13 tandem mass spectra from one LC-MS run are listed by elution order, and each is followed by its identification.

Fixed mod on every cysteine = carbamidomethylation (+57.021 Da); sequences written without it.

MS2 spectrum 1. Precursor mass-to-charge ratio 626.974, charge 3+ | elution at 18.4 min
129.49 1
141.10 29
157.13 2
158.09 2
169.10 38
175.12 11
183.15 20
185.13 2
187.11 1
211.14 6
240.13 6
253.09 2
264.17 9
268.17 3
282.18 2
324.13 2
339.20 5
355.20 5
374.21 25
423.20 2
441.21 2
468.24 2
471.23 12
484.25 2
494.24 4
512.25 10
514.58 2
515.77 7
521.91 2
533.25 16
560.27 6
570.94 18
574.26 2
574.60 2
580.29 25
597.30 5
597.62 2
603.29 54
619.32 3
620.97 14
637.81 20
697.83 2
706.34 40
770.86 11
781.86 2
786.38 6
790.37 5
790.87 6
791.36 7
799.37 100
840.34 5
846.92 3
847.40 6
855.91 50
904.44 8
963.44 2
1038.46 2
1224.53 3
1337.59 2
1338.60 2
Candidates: {"APIGEHDENISRADAAGR": "99%"}
Chemical formula: C76H123N27O29; Share of listed intensity explained: 87%; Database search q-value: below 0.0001
Explained peaks: 175.12 = y1, 374.21 = y4, 560.27 = y6, 515.77 = y10++, 580.29 = y11++, 637.81 = y12++, 706.34 = y13++, 770.86 = y14++, 799.37 = y15++, 533.25 = y15+++, 855.91 = y16++, 570.94 = y16+++, 904.44 = y17++, 603.29 = y17+++, 169.10 = b2, 282.18 = b3, 339.20 = b4, 468.24 = b5, 158.09 = y1-NH3, 786.38 = y8-NH3, 697.83 = y13-NH3++, 790.37 = y15-H2O++, 847.40 = y16-NH3++, 264.17 = b3-H2O, 141.10 = a2, 620.97 = precursor-H2O+++, 183.15 = internal PI-CO, 211.14 = internal PI, 253.09 = internal HD, 268.17 = internal PIG, 324.13 = internal GEH, 790.87 = y15-H2O++ isotope, 791.36 = y15-H2O++ 2nd isotope

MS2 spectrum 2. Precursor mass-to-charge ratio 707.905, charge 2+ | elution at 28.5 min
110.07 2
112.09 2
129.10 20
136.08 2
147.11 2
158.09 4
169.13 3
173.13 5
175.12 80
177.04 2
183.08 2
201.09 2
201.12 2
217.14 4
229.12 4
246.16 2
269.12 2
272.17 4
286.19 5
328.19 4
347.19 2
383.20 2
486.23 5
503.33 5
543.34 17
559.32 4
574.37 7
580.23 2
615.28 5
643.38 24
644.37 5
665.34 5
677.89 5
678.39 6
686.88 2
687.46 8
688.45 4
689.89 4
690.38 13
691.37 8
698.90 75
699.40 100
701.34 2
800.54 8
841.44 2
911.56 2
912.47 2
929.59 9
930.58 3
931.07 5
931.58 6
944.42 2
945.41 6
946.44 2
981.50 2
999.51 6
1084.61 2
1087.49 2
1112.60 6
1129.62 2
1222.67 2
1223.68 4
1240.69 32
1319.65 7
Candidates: {"EAEREILASIKR": "99%"}
Chemical formula: C60H107N19O20; Share of listed intensity explained: 74%; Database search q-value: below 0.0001
Explained peaks: 175.12 = y1, 503.33 = y4, 574.37 = y5, 687.46 = y6, 800.54 = y7, 929.59 = y8, 543.34 = y9++, 643.38 = y11++, 201.09 = b2, 486.23 = b4, 615.28 = b5, 841.44 = b7, 912.47 = b8, 999.51 = b9, 1112.60 = b10, 1240.69 = b11, 158.09 = y1-NH3, 286.19 = y2-NH3, 911.56 = y8-H2O, 183.08 = b2-H2O, 981.50 = b9-H2O, 1222.67 = b11-H2O, 1223.68 = b11-NH3, 1084.61 = a10, 698.90 = precursor-H2O++, 699.40 = precursor-NH3++, 173.13 = internal SI-CO, 201.12 = internal SI, 112.09 = imm. R-NH3

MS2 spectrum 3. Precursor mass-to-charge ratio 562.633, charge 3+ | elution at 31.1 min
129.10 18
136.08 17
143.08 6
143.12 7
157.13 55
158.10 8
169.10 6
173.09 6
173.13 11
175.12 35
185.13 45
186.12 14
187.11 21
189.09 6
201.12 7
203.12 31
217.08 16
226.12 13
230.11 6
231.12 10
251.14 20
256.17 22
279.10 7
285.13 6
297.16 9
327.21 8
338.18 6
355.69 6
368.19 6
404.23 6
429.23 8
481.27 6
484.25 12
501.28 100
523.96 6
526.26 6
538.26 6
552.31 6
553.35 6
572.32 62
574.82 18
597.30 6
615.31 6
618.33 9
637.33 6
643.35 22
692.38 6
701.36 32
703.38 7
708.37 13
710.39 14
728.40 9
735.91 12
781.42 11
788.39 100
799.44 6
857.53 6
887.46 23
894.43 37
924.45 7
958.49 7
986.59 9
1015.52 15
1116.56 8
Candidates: {"ALAAATATGAVSEAPQTR": "99%"}
Chemical formula: C70H120N22O26; Share of listed intensity explained: 66%; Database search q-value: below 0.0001
Explained peaks: 175.12 = y1, 404.23 = y3, 501.28 = y4, 251.14 = y4++, 572.32 = y5, 701.36 = y6, 788.39 = y7, 887.46 = y8, 958.49 = y9, 1015.52 = y10, 1116.56 = y11, 185.13 = b2, 256.17 = b3, 728.40 = b9, 799.44 = b10, 484.25 = y4-NH3, 481.27 = b6-H2O, 552.31 = b7-H2O, 710.39 = b9-H2O, 781.42 = b10-H2O, 157.13 = a2, 143.08 = internal AA, 169.10 = internal AP, 173.09 = internal AT, 187.11 = internal VS, 189.09 = internal SE-CO, 217.08 = internal SE, 226.12 = internal PQ, 230.11 = internal QT, 297.16 = internal APQ

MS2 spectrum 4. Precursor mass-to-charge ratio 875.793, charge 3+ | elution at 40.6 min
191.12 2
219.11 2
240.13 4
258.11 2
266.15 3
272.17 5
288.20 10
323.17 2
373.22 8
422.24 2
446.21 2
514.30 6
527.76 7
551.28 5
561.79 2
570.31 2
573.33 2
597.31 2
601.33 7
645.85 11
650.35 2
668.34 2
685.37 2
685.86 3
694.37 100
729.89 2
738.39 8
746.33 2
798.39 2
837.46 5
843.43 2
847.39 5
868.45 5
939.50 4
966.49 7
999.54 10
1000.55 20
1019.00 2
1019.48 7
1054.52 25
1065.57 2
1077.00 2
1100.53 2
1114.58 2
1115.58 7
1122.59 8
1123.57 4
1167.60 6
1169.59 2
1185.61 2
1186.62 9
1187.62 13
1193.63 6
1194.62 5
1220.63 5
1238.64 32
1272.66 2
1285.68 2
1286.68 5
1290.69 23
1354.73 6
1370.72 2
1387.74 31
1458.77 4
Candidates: {"KQGPGEVTAADIAPPAGVEVHSPELR": "99%"}
Chemical formula: C114H185N33O38; Share of listed intensity explained: 72%; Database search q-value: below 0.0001
Explained peaks: 288.20 = y2, 514.30 = y4, 601.33 = y5, 738.39 = y6, 837.46 = y7, 966.49 = y8, 1065.57 = y9, 1122.59 = y10, 1193.63 = y11, 1290.69 = y12, 645.85 = y12++, 1387.74 = y13, 694.37 = y13++, 1458.77 = y14, 729.89 = y14++, 597.31 = b6, 868.45 = b9, 939.50 = b10, 1054.52 = b11, 527.76 = b11++, 1167.60 = b12, 1238.64 = b13, 668.34 = b14++, 1169.59 = b24++, 1272.66 = y12-H2O, 1370.72 = y13-NH3, 685.37 = y13-H2O++, 685.86 = y13-NH3++, 240.13 = b2-NH3, 1220.63 = b13-H2O, 258.11 = internal AAD, 266.15 = internal APP, 323.17 = internal PPAG, 422.24 = internal PPAGV, 551.28 = internal PPAGVE
Likely interfering peptide: FASGTVADPETVTVPTR [z=2] - 219.11 = b2, 373.22 = y3, 999.54 = y9, 1114.58 = y10, 1185.61 = y11

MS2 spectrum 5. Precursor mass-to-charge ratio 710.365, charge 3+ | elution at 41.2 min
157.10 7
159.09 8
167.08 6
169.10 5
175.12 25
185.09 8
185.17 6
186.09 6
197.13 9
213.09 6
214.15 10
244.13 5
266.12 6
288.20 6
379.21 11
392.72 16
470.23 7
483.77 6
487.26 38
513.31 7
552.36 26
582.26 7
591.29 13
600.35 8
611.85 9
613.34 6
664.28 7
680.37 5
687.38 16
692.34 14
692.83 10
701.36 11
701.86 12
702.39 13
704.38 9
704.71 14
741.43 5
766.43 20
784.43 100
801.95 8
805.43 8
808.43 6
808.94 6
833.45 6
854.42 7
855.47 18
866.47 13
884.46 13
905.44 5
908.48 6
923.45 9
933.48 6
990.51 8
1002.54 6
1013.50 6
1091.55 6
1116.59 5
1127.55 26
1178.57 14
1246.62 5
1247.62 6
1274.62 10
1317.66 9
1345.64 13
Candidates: {"ARGLGTGVGDEGGFAPSLPTNR": "90%"}
Chemical formula: C90H145N29O31; Share of listed intensity explained: 53%; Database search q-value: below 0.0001
Explained peaks: 175.12 = y1, 487.26 = y4, 244.13 = y4++, 600.35 = y5, 687.38 = y6, 784.43 = y7, 392.72 = y7++, 855.47 = y8, 1002.54 = y9, 1116.59 = y11, 613.34 = b7, 884.46 = b10, 1013.50 = b11, 1127.55 = b13, 1274.62 = b14, 1345.64 = b15, 470.23 = y4-NH3, 766.43 = y7-H2O, 1246.62 = a14, 1317.66 = a15, 157.10 = internal GV, 167.08 = internal PS-H2O, 169.10 = internal AP, 185.09 = internal PS, 1247.62 = a14 isotope

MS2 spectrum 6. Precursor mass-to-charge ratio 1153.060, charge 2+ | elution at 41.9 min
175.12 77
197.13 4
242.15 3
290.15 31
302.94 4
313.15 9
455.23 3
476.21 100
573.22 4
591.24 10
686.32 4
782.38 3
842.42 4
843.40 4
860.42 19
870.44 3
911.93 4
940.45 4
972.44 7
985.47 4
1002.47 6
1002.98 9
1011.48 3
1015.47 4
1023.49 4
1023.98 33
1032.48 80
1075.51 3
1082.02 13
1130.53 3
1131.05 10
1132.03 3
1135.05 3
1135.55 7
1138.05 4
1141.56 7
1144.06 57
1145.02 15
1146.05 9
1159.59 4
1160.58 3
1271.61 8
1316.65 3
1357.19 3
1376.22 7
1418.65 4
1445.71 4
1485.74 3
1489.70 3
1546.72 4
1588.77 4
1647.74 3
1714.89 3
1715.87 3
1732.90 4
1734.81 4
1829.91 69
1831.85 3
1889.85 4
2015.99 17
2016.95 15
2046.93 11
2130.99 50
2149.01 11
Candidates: {"AAVPSGASTGAFEAVELRDGEDR": "99%"}
Chemical formula: C96H153N29O37; Share of listed intensity explained: 80%; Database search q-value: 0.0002
Explained peaks: 175.12 = y1, 290.15 = y2, 476.21 = y4, 591.24 = y5, 860.42 = y7, 1159.59 = y10, 782.38 = y14++, 911.93 = y17++, 940.45 = y18++, 1032.48 = y20++, 1082.02 = y21++, 242.15 = b3, 870.44 = b11, 1316.65 = b15, 1445.71 = b16, 1714.89 = b18, 1829.91 = b19, 2015.99 = b21, 2130.99 = b22, 573.22 = y5-H2O, 842.42 = y7-H2O, 843.40 = y7-NH3, 972.44 = y8-NH3, 1141.56 = y10-H2O, 1418.65 = y12-NH3, 1489.70 = y13-NH3, 1546.72 = y14-NH3, 1647.74 = y15-NH3, 1734.81 = y16-NH3, 2046.93 = y20-NH3, 1023.49 = y20-H2O++, 1023.98 = y20-NH3++, 1144.06 = precursor-H2O++, 197.13 = internal VP, 313.15 = internal PSGA

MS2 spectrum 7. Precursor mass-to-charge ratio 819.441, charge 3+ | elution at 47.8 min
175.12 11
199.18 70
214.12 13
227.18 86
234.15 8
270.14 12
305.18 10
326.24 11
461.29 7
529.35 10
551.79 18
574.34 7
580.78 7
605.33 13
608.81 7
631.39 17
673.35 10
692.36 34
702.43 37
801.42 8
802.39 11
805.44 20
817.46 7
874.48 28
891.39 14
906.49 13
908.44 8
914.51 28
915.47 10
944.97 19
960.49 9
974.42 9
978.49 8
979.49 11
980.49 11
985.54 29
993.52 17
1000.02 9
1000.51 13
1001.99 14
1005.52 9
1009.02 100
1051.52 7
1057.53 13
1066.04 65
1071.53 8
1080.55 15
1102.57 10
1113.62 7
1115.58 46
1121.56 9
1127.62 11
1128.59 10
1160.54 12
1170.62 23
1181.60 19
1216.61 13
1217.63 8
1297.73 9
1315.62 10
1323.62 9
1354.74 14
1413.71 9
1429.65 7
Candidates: {"LLVNPTGRFEIGGPMGDAGLTGRK": "99%"}
Chemical formula: C107H178N32O32S; Share of listed intensity explained: 55%; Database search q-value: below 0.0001
Explained peaks: 461.29 = y4, 631.39 = y6, 702.43 = y7, 817.46 = y8, 874.48 = y9, 1005.52 = y10, 1102.57 = y11, 551.79 = y11++, 1216.61 = y13, 608.81 = y13++, 960.49 = y19++, 1009.02 = y20++, 1066.04 = y21++, 1115.58 = y22++, 227.18 = b2, 326.24 = b3, 1127.62 = b10, 1297.73 = b12, 1354.74 = b13, 1000.02 = y20-H2O++, 1000.51 = y20-NH3++, 1057.53 = y21-NH3++, 199.18 = a2, 214.12 = internal VN

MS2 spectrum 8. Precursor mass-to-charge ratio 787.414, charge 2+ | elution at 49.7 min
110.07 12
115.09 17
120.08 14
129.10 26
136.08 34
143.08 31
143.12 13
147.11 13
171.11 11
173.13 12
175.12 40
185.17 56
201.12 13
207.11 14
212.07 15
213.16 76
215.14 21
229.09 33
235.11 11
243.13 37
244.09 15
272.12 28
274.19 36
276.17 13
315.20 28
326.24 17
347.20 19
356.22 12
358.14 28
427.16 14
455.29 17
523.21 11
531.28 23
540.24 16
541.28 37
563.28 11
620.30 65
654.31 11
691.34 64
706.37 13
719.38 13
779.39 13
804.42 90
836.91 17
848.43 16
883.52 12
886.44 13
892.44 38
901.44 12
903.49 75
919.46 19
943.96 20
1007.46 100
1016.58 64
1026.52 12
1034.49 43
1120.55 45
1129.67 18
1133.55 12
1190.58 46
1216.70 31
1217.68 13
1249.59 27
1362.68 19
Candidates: {"NNESLLVLAGTDTAR": "99%"}
Chemical formula: C65H112N20O25; Share of listed intensity explained: 34%; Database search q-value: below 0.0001
Explained peaks: 175.12 = y1, 347.20 = y3, 563.28 = y5, 620.30 = y6, 691.34 = y7, 804.42 = y8, 903.49 = y9, 1016.58 = y10, 1129.67 = y11, 1216.70 = y12, 229.09 = b2, 358.14 = b3, 212.07 = b2-NH3, 427.16 = b4-H2O, 540.24 = b5-H2O, 654.31 = b6-NH3
Likely interfering peptide: LVLEIDGETVTETR [z=2] - 213.16 = b2, 276.17 = y2, 326.24 = b3, 455.29 = b4, 892.44 = y8, 1007.46 = y9, 1120.55 = y10, 1249.59 = y11, 1362.68 = y12

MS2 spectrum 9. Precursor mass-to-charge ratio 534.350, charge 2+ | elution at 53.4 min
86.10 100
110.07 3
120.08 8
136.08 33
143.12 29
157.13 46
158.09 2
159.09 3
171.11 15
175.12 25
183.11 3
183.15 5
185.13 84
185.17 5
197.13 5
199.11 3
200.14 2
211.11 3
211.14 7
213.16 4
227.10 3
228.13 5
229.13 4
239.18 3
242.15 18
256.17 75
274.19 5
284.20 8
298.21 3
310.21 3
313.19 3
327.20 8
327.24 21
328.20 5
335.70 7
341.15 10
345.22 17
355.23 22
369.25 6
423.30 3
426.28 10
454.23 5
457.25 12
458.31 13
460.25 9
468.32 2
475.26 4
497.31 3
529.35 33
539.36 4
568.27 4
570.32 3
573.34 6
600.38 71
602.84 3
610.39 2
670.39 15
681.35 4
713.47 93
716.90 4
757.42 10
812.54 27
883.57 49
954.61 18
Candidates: {"IAAVLAAIAVR": "99%"}
Chemical formula: C49H90N14O12; Share of listed intensity explained: 79%; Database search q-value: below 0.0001
Explained peaks: 175.12 = y1, 274.19 = y2, 345.22 = y3, 458.31 = y4, 529.35 = y5, 600.38 = y6, 713.47 = y7, 812.54 = y8, 883.57 = y9, 954.61 = y10, 185.13 = b2, 256.17 = b3, 355.23 = b4, 468.32 = b5, 610.39 = b7, 158.09 = y1-NH3, 328.20 = y3-NH3, 157.13 = a2, 327.24 = a4, 143.12 = internal AV-CO, 171.11 = internal AV, 185.17 = internal VL-CO, 213.16 = internal VL, 242.15 = internal AAV, 284.20 = internal AVL, 327.20 = internal AAIA, 369.25 = internal LAAI, 86.10 = imm. L/I

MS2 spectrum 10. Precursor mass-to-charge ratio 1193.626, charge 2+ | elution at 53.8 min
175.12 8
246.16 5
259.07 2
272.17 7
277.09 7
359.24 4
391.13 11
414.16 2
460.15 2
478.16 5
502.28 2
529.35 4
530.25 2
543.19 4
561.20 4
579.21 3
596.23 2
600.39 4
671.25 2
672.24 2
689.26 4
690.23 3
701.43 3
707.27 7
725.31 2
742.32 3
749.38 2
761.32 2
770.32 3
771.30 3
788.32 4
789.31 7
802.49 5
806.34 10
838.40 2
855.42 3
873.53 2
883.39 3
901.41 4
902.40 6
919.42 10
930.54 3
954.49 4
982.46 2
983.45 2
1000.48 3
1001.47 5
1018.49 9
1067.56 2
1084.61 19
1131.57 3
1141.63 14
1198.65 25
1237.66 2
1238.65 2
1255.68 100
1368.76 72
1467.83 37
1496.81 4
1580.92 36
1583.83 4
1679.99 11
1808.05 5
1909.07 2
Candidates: {"M(ox)ENSTQVLVIGGGPGGATTAGLLAR": "99%"}
Chemical formula: C100H172N30O35S; Share of listed intensity explained: 89%; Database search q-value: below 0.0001
Explained peaks: 175.12 = y1, 246.16 = y2, 359.24 = y3, 529.35 = y5, 600.39 = y6, 701.43 = y7, 802.49 = y8, 930.54 = y10, 1084.61 = y12, 1141.63 = y13, 1198.65 = y14, 1255.68 = y15, 1368.76 = y16, 1467.83 = y17, 1580.92 = y18, 1679.99 = y19, 1808.05 = y20, 1909.07 = y21, 277.09 = b2, 391.13 = b3, 478.16 = b4, 579.21 = b5, 707.27 = b6, 806.34 = b7, 919.42 = b8, 1018.49 = b9, 1131.57 = b10, 1237.66 = y15-H2O, 1238.65 = y15-NH3, 259.07 = b2-H2O, 414.16 = b4-CH4SO, 460.15 = b4-H2O, 561.20 = b5-H2O, 689.26 = b6-H2O, 690.23 = b6-NH3, 788.32 = b7-H2O, 789.31 = b7-NH3, 855.42 = b8-CH4SO, 901.41 = b8-H2O, 902.40 = b8-NH3, 954.49 = b9-CH4SO, 1000.48 = b9-H2O, 1001.47 = b9-NH3

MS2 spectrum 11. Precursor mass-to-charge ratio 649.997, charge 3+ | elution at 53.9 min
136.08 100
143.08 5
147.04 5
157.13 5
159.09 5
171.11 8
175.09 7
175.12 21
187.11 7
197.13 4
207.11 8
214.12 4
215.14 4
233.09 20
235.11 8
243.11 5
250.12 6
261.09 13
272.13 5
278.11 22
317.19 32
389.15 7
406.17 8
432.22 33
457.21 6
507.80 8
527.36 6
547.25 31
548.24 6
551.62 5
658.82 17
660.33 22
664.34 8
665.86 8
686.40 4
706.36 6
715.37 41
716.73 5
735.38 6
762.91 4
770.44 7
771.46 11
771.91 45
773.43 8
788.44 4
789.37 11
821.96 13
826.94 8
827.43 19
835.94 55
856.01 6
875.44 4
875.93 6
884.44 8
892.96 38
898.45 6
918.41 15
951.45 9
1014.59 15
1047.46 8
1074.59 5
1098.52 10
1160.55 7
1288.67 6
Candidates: {"YNQLLRIEEELDDAAR": "99%"}
Chemical formula: C83H134N24O30; Share of listed intensity explained: 69%; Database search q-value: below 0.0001
Explained peaks: 175.12 = y1, 317.19 = y3, 432.22 = y4, 547.25 = y5, 660.33 = y6, 789.37 = y7, 918.41 = y8, 1047.46 = y9, 1160.55 = y10, 658.82 = y11++, 715.37 = y12++, 771.91 = y13++, 835.94 = y14++, 892.96 = y15++, 278.11 = b2, 406.17 = b3, 788.44 = b6, 706.36 = y12-H2O++, 762.91 = y13-H2O++, 826.94 = y14-H2O++, 827.43 = y14-NH3++, 261.09 = b2-NH3, 389.15 = b3-NH3, 250.12 = a2, 143.08 = internal AA, 243.11 = internal NQ, 136.08 = imm. Y

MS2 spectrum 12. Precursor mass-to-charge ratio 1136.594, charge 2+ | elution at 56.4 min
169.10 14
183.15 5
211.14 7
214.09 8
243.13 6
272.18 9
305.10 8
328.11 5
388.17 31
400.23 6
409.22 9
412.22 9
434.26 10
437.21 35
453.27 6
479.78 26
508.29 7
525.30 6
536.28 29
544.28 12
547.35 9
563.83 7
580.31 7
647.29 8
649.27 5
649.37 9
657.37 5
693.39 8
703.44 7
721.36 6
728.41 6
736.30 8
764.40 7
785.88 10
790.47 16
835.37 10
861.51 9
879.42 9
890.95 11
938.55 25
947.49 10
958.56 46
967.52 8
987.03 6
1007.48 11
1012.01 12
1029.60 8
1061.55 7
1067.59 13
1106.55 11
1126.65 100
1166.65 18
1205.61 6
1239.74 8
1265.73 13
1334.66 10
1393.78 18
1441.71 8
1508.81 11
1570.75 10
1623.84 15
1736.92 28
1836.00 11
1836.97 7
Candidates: {"DLAHVLDDGAVVEPIAIGSPAGR": "90%"}
Chemical formula: C99H162N28O33; Share of listed intensity explained: 40%; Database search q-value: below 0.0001
Explained peaks: 400.23 = y4, 544.28 = y6, 657.37 = y7, 728.41 = y8, 938.55 = y10, 1067.59 = y11, 1166.65 = y12, 1265.73 = y13, 1393.78 = y15, 1508.81 = y16, 1623.84 = y17, 1736.92 = y18, 1836.00 = y19, 987.03 = y20++, 437.21 = b4, 536.28 = b5, 649.37 = b6, 764.40 = b7, 879.42 = b8, 1007.48 = b10, 1106.55 = b11, 1205.61 = b12, 1334.66 = b13, 409.22 = a4, 508.29 = a5

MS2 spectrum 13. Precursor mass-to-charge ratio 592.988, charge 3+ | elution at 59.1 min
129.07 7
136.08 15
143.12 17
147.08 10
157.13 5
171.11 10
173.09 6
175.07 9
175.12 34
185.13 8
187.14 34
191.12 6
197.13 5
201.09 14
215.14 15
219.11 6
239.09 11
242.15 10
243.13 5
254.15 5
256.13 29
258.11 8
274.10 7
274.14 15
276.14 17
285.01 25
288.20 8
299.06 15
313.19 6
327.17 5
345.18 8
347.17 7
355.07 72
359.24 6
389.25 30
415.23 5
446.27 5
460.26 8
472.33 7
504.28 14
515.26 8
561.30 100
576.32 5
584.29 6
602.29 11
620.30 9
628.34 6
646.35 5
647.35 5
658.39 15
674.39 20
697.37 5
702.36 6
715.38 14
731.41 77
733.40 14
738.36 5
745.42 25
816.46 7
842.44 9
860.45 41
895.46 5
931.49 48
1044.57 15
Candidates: {"SSVAFGALLAEGIGDTIR": "99%"}
Chemical formula: C78H129N21O26; Share of listed intensity explained: 71%; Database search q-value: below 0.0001
Explained peaks: 175.12 = y1, 288.20 = y2, 389.25 = y3, 504.28 = y4, 561.30 = y5, 674.39 = y6, 731.41 = y7, 860.45 = y8, 931.49 = y9, 1044.57 = y10, 175.07 = b2, 274.14 = b3, 345.18 = b4, 620.30 = b7, 733.40 = b8, 842.44 = y8-H2O, 256.13 = b3-H2O, 327.17 = b4-H2O, 602.29 = b7-H2O, 715.38 = b8-H2O, 147.08 = a2, 129.07 = internal GA, 143.12 = internal VA-CO, 157.13 = internal AL-CO, 171.11 = internal VA, 173.09 = internal AE-CO, 185.13 = internal AL, 187.14 = internal TI-CO, 191.12 = internal AF-CO, 197.13 = internal TI-H2O, 201.09 = internal AE, 215.14 = internal TI, 219.11 = internal AF, 242.15 = internal GAL, 258.11 = internal AEG, 274.10 = internal GDT, 276.14 = internal AFG, 347.17 = internal AFGA

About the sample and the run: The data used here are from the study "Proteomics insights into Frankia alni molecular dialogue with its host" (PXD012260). The sample is from Frankia alni ACN14a. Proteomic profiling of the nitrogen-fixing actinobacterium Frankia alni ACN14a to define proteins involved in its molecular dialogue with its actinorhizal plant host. Conditions of this sample: strain: ACN14a. Protease: trypsin. MS/MS acquired on Q Exactive.